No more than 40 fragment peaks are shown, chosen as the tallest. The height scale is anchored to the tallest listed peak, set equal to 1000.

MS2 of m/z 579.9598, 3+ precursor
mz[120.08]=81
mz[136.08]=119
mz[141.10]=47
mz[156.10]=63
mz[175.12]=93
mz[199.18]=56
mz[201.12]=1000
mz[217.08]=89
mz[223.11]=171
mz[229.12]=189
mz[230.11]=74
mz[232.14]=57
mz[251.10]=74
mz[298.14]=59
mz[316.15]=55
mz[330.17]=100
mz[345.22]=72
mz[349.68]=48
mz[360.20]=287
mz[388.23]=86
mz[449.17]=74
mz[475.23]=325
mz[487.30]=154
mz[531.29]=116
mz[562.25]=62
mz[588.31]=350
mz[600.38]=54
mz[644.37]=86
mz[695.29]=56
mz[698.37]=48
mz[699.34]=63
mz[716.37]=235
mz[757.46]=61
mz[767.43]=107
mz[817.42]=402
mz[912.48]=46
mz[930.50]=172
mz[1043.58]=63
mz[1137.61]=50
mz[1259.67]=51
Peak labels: y(1) +R = 175.12, y(2) +G = 232.14, y(3) +Q = 360.20, y(4) +D = 475.23, y(5) +I = 588.31, y(6) +Q = 716.37, y(7) +T = 817.42, y(8) +L = 930.50, y(9) +L = 1043.58, y(11) +SE = 1259.67, b(2) +DI = 229.12, b(3) +S = 316.15, b(6) +YSE = 695.29, y(6)-NH3 = 699.34, y(6)-H2O^2+ = 349.68, y(8)-H2O = 912.48, b(3)-H2O = 298.14, a(2) = 201.12, int(SE) = 217.08, int(SY-CO) = 223.11, int(TQ) = 230.11, int(SY) = 251.10, int(SEL) = 330.17, immonium Y = 136.08
Proposed peptide: DISYSELLTQIDQGR
Posterior probability: 0.99
PTMs: none | Molecular formula: C74H120N20O28 | Explained intensity: 77% | Source protein: ATP-dependent zinc metalloprotease FtsH (ftsH, A0A3G8M756) | Position in protein: 36-50 | Order not shown by the fragments: D1-I2, S5-E6
Probably co-isolated: GALGTAAGVAGGVLLADGIR (3+, m/z 580.33): y(3) = 345.22, y(5) = 531.29, y(6) = 644.37, y(7) = 757.46

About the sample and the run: Sample organism: Methylocystis hydrogenophila. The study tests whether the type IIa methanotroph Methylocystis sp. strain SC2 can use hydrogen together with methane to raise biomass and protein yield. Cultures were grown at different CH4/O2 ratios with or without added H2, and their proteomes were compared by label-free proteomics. Recorded for this sample: strain: SC2; material: cells. enzyme=trypsin. The spectra were recorded on Q Exactive.